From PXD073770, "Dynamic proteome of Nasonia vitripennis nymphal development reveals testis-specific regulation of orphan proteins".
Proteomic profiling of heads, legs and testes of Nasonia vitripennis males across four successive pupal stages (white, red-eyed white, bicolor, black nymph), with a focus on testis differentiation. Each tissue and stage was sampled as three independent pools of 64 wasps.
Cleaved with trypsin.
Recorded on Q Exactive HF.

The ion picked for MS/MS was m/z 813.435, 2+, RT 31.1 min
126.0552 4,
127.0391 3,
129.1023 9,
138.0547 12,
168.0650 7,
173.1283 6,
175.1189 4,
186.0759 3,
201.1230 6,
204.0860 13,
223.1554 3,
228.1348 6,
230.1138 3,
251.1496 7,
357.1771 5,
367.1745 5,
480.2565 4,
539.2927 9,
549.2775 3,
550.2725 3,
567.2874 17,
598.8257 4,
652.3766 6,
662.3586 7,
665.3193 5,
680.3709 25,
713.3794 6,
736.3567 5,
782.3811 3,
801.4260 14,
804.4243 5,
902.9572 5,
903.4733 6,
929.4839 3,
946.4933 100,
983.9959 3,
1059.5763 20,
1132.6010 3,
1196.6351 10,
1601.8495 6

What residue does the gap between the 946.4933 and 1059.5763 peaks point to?
The two peaks differ by 113.0830; this matches leucine or isoleucine (L/I), residue mass 113.0841.

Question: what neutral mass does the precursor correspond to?
Multiplying (m/z − 1.00728) by 2 gives a neutral mass of 1624.855 Da.

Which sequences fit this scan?
1. TVTQHLPLATSSQSR, almost certain, 99%

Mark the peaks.
173.1283: a2 | 175.1189: y1 | 201.1230: b2 | 223.1554: int HL-28 | 230.1138: int TQ | 251.1496: int HL | 367.1745: int TQH | 480.2565: int TQHL | 539.2927: a5 | 549.2775: b5-18 | 567.2874: b5 | 598.8257: y11^2 | 652.3766: a6 | 662.3586: b6-18 | 665.3193: y6 | 680.3709: b6 | 713.3794: y13^2 | 736.3567: y7 | 804.4243: parent-18^2 | 946.4933: y9 | 1059.5763: y10 | 1132.6010: b11-17 | 1196.6351: y11